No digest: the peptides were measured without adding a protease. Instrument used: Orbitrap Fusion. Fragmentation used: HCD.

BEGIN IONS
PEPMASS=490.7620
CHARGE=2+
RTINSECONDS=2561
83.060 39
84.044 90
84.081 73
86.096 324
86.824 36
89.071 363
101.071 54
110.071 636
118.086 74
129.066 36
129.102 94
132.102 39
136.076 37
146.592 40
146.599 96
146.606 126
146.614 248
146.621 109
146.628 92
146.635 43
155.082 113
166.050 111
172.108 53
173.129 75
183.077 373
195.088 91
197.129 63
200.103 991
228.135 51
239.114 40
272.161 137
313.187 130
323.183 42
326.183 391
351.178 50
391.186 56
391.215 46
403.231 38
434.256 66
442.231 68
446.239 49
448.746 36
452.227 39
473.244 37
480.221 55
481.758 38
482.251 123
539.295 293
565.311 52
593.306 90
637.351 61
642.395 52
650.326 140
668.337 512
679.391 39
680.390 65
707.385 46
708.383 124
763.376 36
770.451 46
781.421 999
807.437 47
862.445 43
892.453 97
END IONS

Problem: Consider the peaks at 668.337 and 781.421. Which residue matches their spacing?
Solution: The gap amounts to 113.084; the matching residue is leucine or isoleucine (L/I) at residue mass 113.084.

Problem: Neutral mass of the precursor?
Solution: Taking the proton mass 1.00728 off the m/z and then multiplying by 2 gives 979.509 Da.

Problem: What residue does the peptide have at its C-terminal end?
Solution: It is leucine or isoleucine (L/I).

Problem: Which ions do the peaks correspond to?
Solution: 132.102 y1, 326.183 y3, 539.295 y6, 668.337 y7, 781.421 y8, 391.215 y8++, 200.103 b2, 313.187 b3, 442.231 b4, 650.326 y7-H2O, 892.453 y9-NH3, 446.239 y9-H2O++, 183.077 b2-NH3, 172.108 a2, 481.758 prec-H2O++, 482.251 prec-NH3++, 195.088 int(HG), 351.178 int(GGVH), 84.044 immonium E-H2O, 86.096 immonium L/I, 101.071 immonium Q, 110.071 immonium H

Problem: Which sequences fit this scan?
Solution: AQIEGGVHGL - 99%

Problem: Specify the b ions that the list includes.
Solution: b2, b3 and b4.

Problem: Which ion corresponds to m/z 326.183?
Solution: The ion observed at m/z 326.183 is y3. It represents the last 3 residues (HGL), charge 1+.